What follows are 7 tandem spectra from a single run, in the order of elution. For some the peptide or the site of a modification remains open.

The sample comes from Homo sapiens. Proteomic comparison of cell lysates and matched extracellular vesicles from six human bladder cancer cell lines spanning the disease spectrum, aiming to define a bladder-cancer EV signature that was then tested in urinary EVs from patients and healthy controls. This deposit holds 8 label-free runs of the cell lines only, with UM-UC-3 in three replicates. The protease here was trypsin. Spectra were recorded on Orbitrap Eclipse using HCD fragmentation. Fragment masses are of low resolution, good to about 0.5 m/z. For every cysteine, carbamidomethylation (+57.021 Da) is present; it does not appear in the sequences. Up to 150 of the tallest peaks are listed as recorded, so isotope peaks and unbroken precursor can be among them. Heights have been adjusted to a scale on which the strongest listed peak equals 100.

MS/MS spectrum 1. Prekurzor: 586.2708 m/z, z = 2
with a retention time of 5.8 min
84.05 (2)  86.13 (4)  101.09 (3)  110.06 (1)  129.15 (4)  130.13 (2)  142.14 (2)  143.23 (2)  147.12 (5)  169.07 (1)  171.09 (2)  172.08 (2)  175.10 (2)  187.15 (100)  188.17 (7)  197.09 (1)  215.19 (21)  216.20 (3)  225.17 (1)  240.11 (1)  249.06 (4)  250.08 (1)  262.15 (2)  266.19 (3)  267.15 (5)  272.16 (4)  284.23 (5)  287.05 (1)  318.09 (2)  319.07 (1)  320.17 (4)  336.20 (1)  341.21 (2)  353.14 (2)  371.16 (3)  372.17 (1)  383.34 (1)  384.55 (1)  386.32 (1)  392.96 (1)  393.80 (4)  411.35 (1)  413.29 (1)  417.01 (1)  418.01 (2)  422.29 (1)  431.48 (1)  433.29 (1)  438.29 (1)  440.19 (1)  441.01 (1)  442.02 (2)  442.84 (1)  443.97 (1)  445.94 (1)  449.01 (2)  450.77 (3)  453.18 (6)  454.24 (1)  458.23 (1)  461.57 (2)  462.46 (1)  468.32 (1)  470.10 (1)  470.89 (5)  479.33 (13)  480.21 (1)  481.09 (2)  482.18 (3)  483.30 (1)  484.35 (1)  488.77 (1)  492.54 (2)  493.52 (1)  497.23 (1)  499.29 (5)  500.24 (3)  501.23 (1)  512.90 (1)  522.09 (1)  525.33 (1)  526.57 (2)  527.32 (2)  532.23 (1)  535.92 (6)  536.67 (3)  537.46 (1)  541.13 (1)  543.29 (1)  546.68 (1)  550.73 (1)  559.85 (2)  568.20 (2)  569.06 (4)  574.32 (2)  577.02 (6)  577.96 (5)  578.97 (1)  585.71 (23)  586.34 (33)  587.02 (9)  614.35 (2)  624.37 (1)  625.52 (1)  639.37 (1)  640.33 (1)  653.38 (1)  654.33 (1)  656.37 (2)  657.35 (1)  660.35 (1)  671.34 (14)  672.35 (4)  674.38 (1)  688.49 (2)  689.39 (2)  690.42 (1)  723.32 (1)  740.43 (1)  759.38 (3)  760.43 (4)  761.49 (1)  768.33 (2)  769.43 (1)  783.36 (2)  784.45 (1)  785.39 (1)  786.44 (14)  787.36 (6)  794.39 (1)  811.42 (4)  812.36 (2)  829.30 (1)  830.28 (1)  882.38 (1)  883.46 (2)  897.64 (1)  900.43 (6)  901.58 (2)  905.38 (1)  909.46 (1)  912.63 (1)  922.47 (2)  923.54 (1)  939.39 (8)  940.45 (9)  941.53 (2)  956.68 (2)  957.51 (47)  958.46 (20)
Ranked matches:
1) TIGNN(deam)GDQSHK (secure, 99%)
Assignments: 86.13 -> imm L/I, 129.15 -> y1-H2O, 147.12 -> y1, 187.15 -> a2, 215.19 -> b2, 266.19 -> y2-H2O, 267.15 -> y2-NH3, 272.16 -> b3, 284.23 -> y2, 371.16 -> y3, 393.80 -> y7(2+), 450.77 -> y8(2+), 479.33 -> y9(2+), 499.29 -> y4, 671.34 -> y6, 672.35 -> y6+i, 768.33 -> y7-H2O, 769.43 -> y7-H2O+i, 786.44 -> y7, 787.36 -> y7+i, 883.46 -> y8-NH3, 900.43 -> y8, 901.58 -> y8+i, 939.39 -> y9-H2O, 940.45 -> y9-NH3, 941.53 -> y9-NH3+i, 957.51 -> y9, 958.46 -> y9+i

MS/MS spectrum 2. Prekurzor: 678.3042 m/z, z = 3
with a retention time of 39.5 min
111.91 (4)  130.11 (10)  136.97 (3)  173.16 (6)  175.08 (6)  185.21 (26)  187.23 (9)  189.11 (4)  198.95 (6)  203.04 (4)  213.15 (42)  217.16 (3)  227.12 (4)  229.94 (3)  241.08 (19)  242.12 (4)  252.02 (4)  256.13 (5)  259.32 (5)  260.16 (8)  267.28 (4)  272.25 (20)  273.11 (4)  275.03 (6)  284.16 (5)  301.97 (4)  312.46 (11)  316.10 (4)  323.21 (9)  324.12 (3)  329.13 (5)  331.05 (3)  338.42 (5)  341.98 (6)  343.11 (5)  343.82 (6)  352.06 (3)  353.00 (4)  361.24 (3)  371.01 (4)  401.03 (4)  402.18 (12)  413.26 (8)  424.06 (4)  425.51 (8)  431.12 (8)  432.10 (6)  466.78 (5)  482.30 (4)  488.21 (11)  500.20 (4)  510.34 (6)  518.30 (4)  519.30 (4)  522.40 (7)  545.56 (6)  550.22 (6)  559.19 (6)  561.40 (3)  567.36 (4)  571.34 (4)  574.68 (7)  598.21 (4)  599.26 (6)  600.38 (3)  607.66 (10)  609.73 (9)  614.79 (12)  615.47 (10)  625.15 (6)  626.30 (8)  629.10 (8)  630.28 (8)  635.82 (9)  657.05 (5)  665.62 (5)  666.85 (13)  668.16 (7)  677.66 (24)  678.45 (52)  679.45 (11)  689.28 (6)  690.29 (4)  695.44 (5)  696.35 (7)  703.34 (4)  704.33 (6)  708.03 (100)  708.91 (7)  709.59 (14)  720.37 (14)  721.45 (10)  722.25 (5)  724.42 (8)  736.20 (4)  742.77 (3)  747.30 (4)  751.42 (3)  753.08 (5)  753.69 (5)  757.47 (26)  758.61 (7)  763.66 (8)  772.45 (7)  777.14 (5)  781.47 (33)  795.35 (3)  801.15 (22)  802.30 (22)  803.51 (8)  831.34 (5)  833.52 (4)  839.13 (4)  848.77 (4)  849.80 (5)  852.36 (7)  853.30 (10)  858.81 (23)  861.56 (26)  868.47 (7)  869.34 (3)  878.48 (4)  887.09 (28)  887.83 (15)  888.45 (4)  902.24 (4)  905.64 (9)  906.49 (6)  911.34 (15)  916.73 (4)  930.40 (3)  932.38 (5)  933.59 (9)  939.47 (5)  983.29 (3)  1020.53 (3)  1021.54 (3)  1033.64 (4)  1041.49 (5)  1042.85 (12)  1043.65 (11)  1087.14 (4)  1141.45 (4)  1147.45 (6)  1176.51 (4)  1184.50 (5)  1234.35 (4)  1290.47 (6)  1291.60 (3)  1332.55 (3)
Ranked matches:
1) VLVCGGN(deam)GGAGASCFHSEPR (probable, 95%)
Assignments: 175.08 -> y1, 185.21 -> a2, 213.15 -> b2, 272.25 -> y2, 488.21 -> y4, 607.66 -> y18(3+), 609.73 -> y11(2+), 666.85 -> y13(2+), 781.47 -> y16(2+), 861.56 -> y17(2+), 911.34 -> y18(2+), 932.38 -> y7, 1147.45 -> y10, 1332.55 -> y13

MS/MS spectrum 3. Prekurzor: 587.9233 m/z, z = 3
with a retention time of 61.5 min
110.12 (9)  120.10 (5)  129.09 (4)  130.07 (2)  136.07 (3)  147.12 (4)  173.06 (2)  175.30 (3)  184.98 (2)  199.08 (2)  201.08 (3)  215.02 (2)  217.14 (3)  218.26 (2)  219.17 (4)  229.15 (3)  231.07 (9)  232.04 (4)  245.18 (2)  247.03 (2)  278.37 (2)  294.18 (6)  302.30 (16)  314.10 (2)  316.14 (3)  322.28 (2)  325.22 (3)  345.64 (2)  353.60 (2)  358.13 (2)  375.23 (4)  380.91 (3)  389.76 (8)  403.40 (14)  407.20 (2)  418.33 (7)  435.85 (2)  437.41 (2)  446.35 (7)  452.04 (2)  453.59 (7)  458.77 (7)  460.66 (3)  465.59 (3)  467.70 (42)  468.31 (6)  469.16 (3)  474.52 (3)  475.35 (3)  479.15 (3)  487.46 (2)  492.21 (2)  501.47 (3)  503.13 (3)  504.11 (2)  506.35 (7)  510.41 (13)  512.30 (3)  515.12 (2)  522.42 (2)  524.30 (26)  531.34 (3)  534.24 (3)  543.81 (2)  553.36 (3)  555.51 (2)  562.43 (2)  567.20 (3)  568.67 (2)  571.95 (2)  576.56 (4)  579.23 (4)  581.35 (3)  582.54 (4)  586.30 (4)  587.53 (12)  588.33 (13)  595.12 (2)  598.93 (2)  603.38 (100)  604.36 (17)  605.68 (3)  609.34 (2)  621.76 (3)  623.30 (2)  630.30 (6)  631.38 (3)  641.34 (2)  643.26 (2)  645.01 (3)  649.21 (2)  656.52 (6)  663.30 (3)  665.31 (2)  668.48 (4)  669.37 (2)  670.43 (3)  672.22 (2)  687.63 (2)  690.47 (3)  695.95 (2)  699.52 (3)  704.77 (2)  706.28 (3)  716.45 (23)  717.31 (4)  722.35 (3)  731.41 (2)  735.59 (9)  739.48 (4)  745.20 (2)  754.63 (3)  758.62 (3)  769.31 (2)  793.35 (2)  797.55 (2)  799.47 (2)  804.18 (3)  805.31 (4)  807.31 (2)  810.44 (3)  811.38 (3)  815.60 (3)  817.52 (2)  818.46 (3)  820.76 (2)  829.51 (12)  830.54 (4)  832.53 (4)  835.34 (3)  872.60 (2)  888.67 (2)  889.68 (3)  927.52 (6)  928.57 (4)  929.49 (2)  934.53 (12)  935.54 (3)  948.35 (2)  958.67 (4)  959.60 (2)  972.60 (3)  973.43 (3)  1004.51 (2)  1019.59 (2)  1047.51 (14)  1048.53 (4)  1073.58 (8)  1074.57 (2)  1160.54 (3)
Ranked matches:
1) SEEEKDSESHLAEDR picked at isotope +1 (outside chance, 30%)
Assignments: 110.12 -> imm H, 175.30 -> y1, 217.14 -> b2, 302.30 -> b5(2+) or y5(2+), 403.40 -> b7(2+), 467.70 -> b8(2+), 603.38 -> y5 or b5, 934.53 -> b8, 935.54 -> b8+i

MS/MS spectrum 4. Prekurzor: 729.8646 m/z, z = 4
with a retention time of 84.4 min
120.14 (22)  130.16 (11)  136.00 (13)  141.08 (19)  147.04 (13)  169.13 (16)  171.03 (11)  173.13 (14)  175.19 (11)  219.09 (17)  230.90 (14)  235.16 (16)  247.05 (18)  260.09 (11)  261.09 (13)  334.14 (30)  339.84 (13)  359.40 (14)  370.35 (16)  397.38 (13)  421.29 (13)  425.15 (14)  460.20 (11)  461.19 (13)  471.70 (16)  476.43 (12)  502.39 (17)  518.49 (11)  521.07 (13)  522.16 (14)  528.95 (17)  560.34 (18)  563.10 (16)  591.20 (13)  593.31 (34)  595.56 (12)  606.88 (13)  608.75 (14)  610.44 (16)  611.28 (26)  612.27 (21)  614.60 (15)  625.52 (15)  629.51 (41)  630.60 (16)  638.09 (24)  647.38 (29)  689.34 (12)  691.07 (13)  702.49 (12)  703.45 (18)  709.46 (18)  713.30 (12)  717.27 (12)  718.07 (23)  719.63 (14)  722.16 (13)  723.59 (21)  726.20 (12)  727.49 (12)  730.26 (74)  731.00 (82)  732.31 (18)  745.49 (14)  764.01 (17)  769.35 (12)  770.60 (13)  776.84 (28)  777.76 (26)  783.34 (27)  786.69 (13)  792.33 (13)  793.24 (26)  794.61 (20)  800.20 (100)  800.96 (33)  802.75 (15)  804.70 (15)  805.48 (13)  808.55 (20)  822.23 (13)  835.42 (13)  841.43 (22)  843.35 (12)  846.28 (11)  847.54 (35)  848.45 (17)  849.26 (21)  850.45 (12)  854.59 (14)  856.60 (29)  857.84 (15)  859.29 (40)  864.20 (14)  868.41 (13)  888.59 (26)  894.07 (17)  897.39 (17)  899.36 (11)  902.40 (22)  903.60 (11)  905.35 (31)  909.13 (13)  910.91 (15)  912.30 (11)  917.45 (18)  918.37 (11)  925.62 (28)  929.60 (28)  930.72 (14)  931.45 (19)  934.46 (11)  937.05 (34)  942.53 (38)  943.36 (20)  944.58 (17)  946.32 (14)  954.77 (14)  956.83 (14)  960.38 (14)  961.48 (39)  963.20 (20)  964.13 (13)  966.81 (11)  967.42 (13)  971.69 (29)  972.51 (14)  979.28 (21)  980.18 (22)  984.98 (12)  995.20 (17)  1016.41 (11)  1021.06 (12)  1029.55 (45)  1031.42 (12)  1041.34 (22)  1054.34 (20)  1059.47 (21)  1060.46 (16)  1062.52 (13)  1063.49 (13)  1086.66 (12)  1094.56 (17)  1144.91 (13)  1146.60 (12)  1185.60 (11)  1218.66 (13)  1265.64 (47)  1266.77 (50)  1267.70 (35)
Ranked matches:
1) PASNMQTETVMQPHVPHAITVSVANEK (secure, 99%)
Assignments: 141.08 -> a2, 147.04 -> y1, 169.13 -> b2, 461.19 -> y4, 560.34 -> y5, 629.51 -> b17(3+) or b6, 647.38 -> y6, 776.84 -> b14(2+), 800.20 -> y15(2+), 847.54 -> y8, 848.45 -> y8+i, 859.29 -> b8, 864.20 -> y16(2+), 929.60 -> y17(2+), 942.53 -> b9-H2O or y9-H2O, 960.38 -> b9 or y9, 979.28 -> y18(2+) or b18(2+), 1029.55 -> y19(2+), 1059.47 -> b10, 1060.46 -> b10+i, 1265.64 -> y12

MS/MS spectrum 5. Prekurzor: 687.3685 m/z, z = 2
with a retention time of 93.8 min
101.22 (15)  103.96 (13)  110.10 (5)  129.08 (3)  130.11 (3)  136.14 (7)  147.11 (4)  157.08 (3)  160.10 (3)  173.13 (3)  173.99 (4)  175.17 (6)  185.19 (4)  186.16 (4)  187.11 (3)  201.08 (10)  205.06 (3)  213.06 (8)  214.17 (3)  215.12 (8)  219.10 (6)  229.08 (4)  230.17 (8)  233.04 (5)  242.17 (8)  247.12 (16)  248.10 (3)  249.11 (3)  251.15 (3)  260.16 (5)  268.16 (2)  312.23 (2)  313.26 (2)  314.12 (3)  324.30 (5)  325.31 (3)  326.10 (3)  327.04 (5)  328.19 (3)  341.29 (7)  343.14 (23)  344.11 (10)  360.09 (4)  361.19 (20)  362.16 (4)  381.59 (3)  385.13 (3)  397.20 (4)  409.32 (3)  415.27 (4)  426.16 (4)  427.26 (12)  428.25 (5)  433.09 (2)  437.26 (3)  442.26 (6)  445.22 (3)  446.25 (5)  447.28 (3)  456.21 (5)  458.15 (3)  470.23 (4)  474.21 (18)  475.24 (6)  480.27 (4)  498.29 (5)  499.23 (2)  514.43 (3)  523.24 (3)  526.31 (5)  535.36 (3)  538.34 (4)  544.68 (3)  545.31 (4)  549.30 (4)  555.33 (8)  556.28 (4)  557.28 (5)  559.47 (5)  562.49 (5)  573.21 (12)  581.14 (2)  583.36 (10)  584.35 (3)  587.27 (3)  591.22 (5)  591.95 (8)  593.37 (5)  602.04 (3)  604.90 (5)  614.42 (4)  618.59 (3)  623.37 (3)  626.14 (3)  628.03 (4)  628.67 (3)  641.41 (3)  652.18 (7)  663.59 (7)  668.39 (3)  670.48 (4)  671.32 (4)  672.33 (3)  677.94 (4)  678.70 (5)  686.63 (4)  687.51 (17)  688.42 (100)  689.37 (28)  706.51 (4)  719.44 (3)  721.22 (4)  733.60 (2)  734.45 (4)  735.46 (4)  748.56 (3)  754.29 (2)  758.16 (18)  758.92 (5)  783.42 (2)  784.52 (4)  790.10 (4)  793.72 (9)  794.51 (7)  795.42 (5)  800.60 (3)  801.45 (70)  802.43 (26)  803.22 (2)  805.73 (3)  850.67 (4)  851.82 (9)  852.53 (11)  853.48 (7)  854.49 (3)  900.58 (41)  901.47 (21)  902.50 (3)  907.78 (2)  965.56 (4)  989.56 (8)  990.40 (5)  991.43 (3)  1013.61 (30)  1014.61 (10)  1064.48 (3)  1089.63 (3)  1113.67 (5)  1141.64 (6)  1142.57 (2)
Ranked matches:
1) GN(deam)SLTVLDVLEGR (probable, 90%)
Assignments: 173.13 -> b2, 175.17 -> y1, 215.12 -> y2-NH3, 242.17 -> b3-H2O, 260.16 -> b3, 343.14 -> y3-H2O, 361.19 -> y3, 362.16 -> y3+i, 446.25 -> a5, 474.21 -> b5 or y4, 573.21 -> b6 or y5, 668.39 -> b7-H2O, 801.45 -> y7, 802.43 -> y7+i, 900.58 -> y8, 901.47 -> y8+i, 1013.61 -> b10, 1014.61 -> b10+i

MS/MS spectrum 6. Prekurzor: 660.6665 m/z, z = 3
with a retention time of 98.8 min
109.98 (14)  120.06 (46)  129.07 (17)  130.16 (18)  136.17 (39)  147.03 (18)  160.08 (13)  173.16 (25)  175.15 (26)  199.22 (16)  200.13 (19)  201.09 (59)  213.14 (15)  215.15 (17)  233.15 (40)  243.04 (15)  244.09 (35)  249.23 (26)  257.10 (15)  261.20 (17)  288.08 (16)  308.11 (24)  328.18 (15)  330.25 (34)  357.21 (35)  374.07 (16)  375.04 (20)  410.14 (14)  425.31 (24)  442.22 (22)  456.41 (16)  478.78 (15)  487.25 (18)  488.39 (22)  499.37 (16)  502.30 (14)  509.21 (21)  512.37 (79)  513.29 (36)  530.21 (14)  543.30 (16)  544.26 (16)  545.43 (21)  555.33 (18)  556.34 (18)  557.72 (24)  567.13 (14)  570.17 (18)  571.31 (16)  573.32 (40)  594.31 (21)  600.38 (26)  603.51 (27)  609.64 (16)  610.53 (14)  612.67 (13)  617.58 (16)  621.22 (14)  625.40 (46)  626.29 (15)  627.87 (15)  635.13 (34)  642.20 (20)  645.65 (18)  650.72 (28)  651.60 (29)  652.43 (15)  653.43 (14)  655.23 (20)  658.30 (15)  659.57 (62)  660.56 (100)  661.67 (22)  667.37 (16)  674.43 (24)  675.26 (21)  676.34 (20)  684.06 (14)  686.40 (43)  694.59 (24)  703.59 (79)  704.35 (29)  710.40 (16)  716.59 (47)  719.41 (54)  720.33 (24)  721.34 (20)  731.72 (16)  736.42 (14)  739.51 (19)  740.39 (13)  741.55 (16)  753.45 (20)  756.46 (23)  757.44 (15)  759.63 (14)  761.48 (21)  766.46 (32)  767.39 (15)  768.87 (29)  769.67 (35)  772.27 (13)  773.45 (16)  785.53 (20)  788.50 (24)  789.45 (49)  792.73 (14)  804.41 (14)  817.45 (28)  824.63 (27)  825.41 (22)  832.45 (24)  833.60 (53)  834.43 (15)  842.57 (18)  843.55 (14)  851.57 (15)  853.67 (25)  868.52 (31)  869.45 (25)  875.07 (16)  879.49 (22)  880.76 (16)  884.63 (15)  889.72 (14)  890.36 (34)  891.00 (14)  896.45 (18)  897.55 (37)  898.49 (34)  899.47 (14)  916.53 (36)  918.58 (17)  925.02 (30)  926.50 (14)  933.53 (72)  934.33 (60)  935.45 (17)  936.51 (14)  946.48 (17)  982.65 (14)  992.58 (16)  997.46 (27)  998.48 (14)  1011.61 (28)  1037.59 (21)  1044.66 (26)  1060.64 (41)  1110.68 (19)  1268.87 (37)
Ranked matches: not identified

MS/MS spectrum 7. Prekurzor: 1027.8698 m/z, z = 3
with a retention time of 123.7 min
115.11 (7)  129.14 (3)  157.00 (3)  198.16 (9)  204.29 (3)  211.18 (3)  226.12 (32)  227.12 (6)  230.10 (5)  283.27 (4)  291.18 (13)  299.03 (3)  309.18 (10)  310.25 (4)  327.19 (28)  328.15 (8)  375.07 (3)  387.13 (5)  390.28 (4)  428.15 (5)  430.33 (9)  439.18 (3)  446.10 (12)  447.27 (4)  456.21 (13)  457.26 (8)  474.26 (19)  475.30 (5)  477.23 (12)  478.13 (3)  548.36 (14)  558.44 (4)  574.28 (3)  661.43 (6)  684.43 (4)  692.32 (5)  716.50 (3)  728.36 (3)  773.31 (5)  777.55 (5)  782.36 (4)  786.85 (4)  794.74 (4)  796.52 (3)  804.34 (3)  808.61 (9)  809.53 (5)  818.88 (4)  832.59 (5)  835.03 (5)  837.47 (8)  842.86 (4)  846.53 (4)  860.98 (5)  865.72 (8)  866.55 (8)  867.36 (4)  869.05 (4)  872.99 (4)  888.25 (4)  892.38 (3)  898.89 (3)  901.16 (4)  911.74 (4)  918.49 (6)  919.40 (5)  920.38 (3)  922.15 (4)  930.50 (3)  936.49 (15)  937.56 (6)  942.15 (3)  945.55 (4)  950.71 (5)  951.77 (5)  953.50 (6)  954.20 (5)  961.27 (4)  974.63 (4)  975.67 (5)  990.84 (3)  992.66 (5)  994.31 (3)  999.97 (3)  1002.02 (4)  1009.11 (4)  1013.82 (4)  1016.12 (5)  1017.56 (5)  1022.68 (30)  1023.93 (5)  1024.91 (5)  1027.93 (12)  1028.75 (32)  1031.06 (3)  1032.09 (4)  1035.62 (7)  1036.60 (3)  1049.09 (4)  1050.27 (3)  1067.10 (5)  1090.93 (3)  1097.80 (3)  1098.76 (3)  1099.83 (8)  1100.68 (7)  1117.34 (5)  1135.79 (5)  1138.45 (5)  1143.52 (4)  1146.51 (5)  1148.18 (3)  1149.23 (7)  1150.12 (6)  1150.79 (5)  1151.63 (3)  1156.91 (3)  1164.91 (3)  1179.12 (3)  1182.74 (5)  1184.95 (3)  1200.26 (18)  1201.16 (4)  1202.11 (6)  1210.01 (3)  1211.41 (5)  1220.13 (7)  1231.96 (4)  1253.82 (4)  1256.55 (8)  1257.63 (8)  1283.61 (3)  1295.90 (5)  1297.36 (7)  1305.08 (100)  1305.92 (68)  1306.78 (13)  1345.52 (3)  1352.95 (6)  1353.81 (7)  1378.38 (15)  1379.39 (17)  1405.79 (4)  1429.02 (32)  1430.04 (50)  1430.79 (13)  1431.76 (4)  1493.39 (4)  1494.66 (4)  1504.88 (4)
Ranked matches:
1) PQTFPLTVTNRPMMDVAFVQFLASVSGK (secure, 99%)
Assignments: 129.14 -> y1-H2O, 198.16 -> a2, 226.12 -> b2, 291.18 -> y3, 309.18 -> b3-H2O, 327.19 -> b3, 390.28 -> y4, 456.21 -> b4-H2O, 474.26 -> b4, 475.30 -> b4+i, 477.23 -> y5, 478.13 -> y5+i, 548.36 -> y6, 661.43 -> y7, 684.43 -> b6, 808.61 -> y8, 809.53 -> y8+i, 865.72 -> y16(2+) or b15(2+), 936.49 -> y9, 937.56 -> y9+i, 1017.56 -> y10-H2O, 1035.62 -> y10, 1036.60 -> y10+i, 1049.09 -> y19(2+), 1099.83 -> y20(2+), 1182.74 -> y11, 1256.55 -> y23(2+), 1305.08 -> y24(2+), 1378.38 -> y25(2+), 1429.02 -> y26(2+), 1430.79 -> b26-H2O(2+)